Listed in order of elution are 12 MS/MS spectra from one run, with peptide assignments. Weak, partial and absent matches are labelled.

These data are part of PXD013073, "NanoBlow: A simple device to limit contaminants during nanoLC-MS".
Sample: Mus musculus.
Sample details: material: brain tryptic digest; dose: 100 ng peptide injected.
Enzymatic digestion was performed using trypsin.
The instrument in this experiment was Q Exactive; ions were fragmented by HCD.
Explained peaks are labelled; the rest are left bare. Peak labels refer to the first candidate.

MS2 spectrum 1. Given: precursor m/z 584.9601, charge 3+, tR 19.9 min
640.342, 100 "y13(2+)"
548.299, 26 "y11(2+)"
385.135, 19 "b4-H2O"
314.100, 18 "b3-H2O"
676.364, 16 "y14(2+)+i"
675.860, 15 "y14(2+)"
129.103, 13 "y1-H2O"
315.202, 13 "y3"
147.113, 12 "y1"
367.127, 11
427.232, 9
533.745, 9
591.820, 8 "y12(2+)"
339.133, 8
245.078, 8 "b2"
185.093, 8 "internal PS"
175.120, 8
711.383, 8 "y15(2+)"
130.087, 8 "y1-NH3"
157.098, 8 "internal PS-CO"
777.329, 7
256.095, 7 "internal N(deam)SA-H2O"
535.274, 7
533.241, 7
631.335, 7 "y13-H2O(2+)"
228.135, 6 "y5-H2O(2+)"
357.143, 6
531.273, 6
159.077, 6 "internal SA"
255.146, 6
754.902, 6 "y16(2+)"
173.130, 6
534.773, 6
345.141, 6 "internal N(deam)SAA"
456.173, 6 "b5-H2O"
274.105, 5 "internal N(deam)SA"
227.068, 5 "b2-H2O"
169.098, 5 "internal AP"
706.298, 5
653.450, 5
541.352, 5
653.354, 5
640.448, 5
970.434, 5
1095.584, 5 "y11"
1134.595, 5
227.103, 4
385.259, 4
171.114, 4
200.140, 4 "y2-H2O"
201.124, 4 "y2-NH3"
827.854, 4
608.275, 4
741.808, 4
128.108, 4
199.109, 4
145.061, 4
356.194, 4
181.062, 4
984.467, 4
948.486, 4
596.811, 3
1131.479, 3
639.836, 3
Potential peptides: {"EN(deam)SAAPSPGRPQSASPAK": 0.85}

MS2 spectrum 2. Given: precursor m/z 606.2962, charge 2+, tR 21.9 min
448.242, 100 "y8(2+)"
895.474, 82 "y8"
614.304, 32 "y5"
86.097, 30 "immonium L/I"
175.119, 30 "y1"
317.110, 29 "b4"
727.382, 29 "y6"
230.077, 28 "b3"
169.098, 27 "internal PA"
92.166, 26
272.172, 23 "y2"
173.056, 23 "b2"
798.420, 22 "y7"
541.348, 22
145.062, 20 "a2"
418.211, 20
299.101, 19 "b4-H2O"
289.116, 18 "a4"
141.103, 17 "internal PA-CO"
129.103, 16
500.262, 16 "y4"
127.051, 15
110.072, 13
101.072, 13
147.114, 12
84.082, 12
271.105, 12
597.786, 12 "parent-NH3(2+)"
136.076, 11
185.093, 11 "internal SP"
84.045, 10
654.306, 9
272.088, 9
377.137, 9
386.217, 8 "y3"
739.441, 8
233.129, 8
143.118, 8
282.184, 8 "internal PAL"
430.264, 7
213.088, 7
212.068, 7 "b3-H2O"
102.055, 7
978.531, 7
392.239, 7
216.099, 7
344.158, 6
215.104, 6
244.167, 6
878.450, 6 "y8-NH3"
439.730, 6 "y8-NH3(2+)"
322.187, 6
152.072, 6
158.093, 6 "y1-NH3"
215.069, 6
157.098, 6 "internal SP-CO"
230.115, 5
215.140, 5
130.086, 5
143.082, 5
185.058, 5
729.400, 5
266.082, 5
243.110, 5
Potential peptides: {"N(deam)GGSPALNNNPR": 0.98}

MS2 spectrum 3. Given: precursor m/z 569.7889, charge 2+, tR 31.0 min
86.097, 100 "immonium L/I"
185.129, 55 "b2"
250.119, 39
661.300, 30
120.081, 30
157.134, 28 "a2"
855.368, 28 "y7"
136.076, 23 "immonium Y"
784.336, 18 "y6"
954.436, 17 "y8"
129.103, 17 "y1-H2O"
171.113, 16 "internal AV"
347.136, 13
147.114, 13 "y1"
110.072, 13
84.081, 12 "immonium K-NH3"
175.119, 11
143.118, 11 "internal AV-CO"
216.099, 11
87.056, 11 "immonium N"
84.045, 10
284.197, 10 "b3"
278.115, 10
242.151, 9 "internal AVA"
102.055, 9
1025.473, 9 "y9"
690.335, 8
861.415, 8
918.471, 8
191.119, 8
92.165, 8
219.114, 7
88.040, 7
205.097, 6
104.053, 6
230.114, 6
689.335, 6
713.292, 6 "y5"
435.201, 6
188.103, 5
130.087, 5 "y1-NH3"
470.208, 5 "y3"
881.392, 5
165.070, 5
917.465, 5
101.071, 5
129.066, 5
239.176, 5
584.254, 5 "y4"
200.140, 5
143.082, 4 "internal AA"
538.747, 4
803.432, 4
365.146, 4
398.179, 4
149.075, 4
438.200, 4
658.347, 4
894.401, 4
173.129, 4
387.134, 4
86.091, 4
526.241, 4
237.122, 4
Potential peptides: {"IAVAAQ(deam)NC(cam)YK": 0.90, "IAVAAQN(deam)C(cam)YK": 0.05}
Localization is not certain.

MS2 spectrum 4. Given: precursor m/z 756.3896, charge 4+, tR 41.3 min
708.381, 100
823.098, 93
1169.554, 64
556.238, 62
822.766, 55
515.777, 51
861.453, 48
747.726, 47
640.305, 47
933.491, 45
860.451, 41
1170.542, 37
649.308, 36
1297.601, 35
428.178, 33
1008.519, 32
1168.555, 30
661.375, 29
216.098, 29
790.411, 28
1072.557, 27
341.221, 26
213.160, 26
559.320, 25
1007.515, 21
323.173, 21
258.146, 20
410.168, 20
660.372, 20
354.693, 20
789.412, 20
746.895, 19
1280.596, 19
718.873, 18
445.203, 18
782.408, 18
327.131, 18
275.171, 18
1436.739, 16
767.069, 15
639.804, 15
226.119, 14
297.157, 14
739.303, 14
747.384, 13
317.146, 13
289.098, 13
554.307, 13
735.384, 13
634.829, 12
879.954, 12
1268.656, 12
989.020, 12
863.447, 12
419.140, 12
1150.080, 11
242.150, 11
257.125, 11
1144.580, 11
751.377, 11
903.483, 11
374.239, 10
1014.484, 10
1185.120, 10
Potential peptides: no reliable match

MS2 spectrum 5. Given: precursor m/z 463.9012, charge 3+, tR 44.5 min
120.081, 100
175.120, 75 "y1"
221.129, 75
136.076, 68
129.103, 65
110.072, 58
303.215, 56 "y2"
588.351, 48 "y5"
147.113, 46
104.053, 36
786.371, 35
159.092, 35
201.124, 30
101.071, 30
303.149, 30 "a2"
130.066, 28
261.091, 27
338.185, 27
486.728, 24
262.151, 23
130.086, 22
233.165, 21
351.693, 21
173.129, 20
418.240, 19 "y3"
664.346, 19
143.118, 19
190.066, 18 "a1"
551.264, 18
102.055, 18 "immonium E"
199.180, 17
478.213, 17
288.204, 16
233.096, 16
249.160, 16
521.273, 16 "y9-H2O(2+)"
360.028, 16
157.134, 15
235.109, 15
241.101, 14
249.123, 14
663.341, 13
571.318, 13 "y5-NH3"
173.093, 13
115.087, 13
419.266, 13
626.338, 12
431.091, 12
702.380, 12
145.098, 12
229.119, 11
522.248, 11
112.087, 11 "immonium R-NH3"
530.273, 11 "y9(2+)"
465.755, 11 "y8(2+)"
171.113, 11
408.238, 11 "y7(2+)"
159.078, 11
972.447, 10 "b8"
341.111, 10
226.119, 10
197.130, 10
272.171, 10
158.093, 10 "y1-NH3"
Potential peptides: {"(cam)-C(cam)LEDNLGIDKR": 0.70}

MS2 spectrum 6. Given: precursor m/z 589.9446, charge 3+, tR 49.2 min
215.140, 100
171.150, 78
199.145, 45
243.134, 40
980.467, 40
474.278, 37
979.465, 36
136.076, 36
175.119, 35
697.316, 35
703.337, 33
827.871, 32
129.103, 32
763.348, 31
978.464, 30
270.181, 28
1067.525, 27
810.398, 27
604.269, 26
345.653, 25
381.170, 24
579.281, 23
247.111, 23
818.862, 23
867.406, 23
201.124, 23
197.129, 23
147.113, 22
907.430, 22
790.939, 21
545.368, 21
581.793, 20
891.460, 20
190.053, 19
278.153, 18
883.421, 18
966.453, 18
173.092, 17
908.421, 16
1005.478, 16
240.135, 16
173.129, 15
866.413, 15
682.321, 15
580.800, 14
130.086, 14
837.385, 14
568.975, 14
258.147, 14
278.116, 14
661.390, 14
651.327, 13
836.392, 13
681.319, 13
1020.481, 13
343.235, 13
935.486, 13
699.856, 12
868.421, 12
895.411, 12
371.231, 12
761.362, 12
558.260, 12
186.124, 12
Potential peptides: unassigned

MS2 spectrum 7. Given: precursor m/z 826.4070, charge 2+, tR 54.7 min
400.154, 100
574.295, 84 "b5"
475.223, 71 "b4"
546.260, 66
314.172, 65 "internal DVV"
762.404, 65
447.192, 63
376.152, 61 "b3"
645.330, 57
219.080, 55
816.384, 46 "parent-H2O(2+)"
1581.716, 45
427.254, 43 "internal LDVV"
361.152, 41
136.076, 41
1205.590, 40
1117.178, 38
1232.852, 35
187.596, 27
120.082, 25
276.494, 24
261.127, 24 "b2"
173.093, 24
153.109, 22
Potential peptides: {"M(ox)LDVVQC(cam)INEGEVK via the M+2 peak": 0.35}

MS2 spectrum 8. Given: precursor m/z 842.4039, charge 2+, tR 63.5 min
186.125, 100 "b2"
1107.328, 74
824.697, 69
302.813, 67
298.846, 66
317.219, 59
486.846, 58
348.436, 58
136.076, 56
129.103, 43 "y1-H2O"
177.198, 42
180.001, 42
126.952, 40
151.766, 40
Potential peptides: {"KGFDRVSTEGSDQEK via the M+1 peak": 0.30, "KGFDRVSTEGSDQ(deam)EK": 0.05}
A deamidated peptide is hard to tell from a heavier isotope of the unmodified one.

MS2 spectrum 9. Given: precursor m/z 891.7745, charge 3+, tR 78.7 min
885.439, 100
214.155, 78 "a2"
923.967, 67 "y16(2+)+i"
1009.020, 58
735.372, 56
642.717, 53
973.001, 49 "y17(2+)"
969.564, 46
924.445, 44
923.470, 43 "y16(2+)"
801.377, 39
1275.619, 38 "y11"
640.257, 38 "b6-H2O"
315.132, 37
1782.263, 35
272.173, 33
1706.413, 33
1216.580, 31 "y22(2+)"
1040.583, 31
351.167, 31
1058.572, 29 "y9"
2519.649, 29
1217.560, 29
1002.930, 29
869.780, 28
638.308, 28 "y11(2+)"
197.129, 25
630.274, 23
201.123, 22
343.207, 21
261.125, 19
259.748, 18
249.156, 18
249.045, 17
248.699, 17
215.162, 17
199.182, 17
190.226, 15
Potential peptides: {"QLGDN(deam)EAVTQEIVGC(cam)AHLENYALK": 0.20, "QLGDNEAVTQEIVGC(cam)AHLENYALK via the M+1 peak": 0.20, "Q(deam)LGDNEAVTQEIVGC(cam)AHLENYALK": 0.05, "QLGDNEAVTQ(deam)EIVGC(cam)AHLENYALK": 0.05}

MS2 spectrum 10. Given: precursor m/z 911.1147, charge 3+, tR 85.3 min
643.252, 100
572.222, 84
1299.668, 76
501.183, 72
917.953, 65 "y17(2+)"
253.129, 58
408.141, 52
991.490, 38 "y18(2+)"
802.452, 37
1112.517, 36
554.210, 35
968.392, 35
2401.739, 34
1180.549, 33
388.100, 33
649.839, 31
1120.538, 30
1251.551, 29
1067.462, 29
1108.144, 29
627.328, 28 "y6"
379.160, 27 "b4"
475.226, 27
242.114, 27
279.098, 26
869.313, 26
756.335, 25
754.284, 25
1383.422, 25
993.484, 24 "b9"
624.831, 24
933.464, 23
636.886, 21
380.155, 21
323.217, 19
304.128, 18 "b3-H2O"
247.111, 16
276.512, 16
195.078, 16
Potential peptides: {"SSFGIQEFPAC(cam)IQASPVHFPNGSPR via the M+1 peak": 0.45, "SSFGIQ(deam)EFPAC(cam)IQASPVHFPNGSPR": 0.10}
A deamidated peptide is hard to tell from a heavier isotope of the unmodified one.

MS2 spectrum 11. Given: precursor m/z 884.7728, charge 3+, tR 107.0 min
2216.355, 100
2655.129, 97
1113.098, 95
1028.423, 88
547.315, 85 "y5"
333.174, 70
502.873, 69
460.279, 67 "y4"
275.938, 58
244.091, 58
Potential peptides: {"GAVQPQC(cam)HLYPLPQEAWESALEK via the M+1 peak": 0.30}

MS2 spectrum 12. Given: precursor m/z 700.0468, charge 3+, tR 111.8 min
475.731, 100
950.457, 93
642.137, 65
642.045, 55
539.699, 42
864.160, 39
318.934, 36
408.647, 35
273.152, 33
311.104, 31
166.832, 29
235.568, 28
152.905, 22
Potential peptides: none found